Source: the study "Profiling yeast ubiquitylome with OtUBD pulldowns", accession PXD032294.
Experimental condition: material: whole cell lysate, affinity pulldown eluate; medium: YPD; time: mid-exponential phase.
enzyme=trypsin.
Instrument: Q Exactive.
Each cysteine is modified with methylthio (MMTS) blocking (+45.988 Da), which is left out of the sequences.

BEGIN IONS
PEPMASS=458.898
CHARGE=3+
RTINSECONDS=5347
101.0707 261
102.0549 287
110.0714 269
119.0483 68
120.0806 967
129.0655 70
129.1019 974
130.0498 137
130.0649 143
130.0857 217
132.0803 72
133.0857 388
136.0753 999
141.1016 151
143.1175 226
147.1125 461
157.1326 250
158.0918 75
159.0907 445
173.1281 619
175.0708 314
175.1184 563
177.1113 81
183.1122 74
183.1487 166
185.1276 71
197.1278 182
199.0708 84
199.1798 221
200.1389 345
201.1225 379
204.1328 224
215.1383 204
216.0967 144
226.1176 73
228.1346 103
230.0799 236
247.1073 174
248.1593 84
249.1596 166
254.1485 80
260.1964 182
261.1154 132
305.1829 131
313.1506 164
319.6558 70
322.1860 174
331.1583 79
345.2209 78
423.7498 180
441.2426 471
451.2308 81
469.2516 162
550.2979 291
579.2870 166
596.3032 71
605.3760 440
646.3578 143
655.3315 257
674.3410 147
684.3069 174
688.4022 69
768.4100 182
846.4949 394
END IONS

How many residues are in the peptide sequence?
Number of residues: 11.

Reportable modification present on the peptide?
Nope.

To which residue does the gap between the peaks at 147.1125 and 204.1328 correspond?
The gap comes to 57.0203. The residue that fits is glycine (G), residue mass 57.0215.

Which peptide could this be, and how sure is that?
DSQYLLWHQGK
P(correct): 99%

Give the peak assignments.
101.0707,imm(Q)
110.0714,imm(H)
129.1019,y1-H2O
130.0857,y1-NH3
136.0753,imm(Y)
147.1125,y1
159.0907,imm(W)
175.0708,a2
204.1328,y2
319.6558,y5-NH3 2+
469.2516,y4
655.3315,y5
768.4100,y6

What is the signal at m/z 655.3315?
The ion y5 gives the peak at m/z 655.3315; it corresponds to the last 5 residues (WHQGK), charge 1+.

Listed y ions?
y1, y2, y4, y5 and y6.

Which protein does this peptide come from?
Guanine nucleotide exchange factor subunit RIC1 (RIC1, P40395), residues 136 to 146.

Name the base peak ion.
It is imm(Y) at m/z 136.0753: the immonium ion of tyrosine.